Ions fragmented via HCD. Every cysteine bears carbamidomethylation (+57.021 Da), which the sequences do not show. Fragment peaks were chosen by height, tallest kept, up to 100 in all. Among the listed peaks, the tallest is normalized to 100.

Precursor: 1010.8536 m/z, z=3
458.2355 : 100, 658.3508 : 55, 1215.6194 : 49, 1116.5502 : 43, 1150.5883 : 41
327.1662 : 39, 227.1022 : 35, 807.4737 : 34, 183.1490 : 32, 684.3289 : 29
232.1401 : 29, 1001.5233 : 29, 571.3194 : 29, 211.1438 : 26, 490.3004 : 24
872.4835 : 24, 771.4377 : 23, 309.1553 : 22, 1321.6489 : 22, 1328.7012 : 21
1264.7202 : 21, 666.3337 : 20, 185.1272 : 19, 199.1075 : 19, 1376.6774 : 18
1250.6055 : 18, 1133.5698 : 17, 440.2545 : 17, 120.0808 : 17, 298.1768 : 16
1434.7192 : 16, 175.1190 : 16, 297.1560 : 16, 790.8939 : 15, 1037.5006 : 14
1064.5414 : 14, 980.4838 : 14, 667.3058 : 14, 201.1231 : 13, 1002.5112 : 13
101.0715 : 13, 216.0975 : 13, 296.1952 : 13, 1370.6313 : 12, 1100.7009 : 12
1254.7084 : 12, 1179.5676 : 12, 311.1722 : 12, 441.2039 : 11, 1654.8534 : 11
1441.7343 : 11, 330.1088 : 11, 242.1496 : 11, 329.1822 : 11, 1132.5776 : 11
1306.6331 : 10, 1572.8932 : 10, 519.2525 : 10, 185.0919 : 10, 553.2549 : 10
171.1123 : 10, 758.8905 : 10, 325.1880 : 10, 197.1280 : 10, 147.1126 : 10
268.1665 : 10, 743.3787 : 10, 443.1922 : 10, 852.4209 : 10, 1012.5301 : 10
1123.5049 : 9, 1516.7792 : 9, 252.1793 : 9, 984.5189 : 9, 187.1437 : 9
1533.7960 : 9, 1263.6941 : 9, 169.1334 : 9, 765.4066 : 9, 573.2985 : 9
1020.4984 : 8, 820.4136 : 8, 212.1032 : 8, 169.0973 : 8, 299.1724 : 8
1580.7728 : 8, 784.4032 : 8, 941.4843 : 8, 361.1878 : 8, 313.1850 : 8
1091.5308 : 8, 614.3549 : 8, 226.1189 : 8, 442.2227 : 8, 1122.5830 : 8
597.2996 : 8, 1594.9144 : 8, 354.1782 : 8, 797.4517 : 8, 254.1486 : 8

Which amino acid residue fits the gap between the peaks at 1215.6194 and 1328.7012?
Gap 113.0818: leucine or isoleucine (L/I), residue mass 113.0841.

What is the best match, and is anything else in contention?
1. SPLGSNQPAQGLPEPTQIVDETLSLPEGR (0.99)

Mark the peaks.
y4 (458.2355) | y6 (658.3508) | y11 (1215.6194) | y10 (1116.5502) | b12 (1150.5883) | internal-PTQ (327.1662) | internal-PE (227.1022) | internal-PL-CO (183.1490) | b7 (684.3289) | y2 (232.1401) | y9 (1001.5233) | y5 (571.3194) | internal-PL (211.1438) | y8 (872.4835) | y7 (771.4377) | internal-PTQ-H2O (309.1553) | y12 (1328.7012) | internal-PT (199.1075) | b14 (1376.6774) | b12-NH3 (1133.5698) | b3 (298.1768) | y1 (175.1190) | internal-QPA (297.1560) | b11 (1037.5006) | b10 (980.4838) | b7-NH3 (667.3058) | internal-LS (201.1231) | imm Q (101.0715) | y4-NH3 (441.2039) | y15 (1654.8534) | internal-QI (242.1496) | b12-H2O (1132.5776) | b2 (185.0919) | internal-LG (171.1123) | internal-PLG (268.1665) | b9 (852.4209) | internal-PA (169.0973) | internal-QGL (299.1724) | y3 (361.1878) | internal-QP (226.1189) | a12 (1122.5830) | internal-PLGSNQ (597.2996) | internal-PAQG (354.1782)

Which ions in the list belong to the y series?
y1, y2, y3, y4, y5, y6, y7, y8, y9, y10, y11, y12 and y15.